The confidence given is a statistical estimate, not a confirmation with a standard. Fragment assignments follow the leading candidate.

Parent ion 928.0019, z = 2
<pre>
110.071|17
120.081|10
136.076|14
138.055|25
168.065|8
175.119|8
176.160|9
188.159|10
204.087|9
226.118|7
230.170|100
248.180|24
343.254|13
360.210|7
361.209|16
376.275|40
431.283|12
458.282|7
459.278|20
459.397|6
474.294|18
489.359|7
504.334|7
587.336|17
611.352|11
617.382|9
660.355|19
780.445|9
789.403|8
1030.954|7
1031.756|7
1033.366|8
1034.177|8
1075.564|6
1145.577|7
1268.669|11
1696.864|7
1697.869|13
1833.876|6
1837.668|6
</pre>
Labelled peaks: y1+ +K(tmt) = 376.275 | y2+ +I = 489.359 | b1+ +(tmt)-M = 361.209 | b2+ +L = 474.294 | b4+ +AD = 660.355 | b5+ +E = 789.403 | imm F = 120.081 | cleaved tag = 230.170
Putative IDs:
1) (tmt)-MLADEFGTASNIK(tmt) [very strong, 99%]
Mods: a TMT 6/10/11-plex tag on the N-terminus and a TMT 6/10/11-plex tag on K13; Calculated mass: 1853.9963 Da; Intensity explained: 40%; Cleavages seen: 6 of 12; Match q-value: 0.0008

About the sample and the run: Derived from Mus musculus. Experimental condition: material: primary lung fibroblasts; tmt channels: control, hypoosmotic, hyperosmotic, low temperature, high temperature (duplicates) mixed in one run. The peptides come from proteins digested with trypsin. Instrument: Q Exactive, HCD.